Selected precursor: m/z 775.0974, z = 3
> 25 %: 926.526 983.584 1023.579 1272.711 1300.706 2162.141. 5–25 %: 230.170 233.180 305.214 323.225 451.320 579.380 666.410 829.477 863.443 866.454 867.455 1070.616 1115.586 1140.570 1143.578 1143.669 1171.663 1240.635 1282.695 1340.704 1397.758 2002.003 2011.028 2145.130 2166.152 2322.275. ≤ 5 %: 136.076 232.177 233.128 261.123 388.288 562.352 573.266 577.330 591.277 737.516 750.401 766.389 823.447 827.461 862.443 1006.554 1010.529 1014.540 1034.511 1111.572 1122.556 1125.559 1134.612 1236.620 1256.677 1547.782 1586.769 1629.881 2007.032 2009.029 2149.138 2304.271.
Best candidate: (tmtpro)-K(tmtpro)MDSTEPPYSQK(tmtpro)
Probability: 99%
Modified residues: a TMTpro tag on the N-terminus, a TMTpro tag on K1 and a TMTpro tag on K12 | Calculated monoisotopic mass: 2322.2711 Da | Intensity explained: 62% | Backbone bonds with an ion: 10 of 11 | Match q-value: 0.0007 | Cleavage: one end was not made by the enzyme | Stretches of unproven order: M2-D3
Annotated peaks: {"y_6": 1023.579, "b_6": 1300.706, "y_5": 926.526, "b_3": 983.584, "a_6": 1272.711, "y_3": 666.410, "b_7": 1397.758, "b_5": 1171.663, "y_1": 451.320, "y_4": 829.477, "y_2": 579.380, "b_4": 1070.616, "b_6-H2O": 1282.695, "a_5": 1143.669, "tag ion": 305.214, "y_9": 1340.704, "b_1": 737.516, "PY-CO internal": 233.128, "imm. Y": 136.076, "PY internal": 261.123, "PPYSQ internal": 573.266, "y_6-NH3": 1006.554, "y_2-NH3": 562.352, "b_5-H2O++": 577.330, "y_7-H2O": 1134.612, "y_11": 1586.769}

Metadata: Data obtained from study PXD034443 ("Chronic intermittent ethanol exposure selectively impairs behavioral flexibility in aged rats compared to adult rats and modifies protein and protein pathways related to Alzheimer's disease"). Sample from Rattus norvegicus. The proteins were cleaved with trypsin. MS instrument: Q Exactive HF.